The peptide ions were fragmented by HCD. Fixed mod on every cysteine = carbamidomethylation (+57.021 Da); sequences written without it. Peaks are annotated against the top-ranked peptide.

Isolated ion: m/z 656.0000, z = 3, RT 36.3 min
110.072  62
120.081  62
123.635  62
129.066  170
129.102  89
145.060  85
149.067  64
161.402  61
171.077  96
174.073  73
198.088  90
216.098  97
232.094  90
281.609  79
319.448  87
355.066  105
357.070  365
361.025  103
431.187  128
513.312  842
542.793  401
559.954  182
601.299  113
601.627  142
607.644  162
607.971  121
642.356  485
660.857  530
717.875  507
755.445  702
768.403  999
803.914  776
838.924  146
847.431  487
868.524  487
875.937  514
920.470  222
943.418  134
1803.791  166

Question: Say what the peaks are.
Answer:
513.312: y4
642.356: y5 +E
755.445: y6 +I
868.524: y7 +L
660.857: y11(2+)
717.875: y12(2+) +N
768.403: y13(2+) +T
803.914: y14(2+) +A
847.431: y15(2+) +S
875.937: y16(2+) +G
129.066: b2 +GA
216.098: b3 +S
431.187: b6 +GSA
838.924: y15-NH3(2+)
198.088: b3-H2O
145.060: SG internal
232.094: SGS internal
110.072: H immonium

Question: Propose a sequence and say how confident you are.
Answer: GASGSATNSNNHLIEPQIR
P(correct): 99%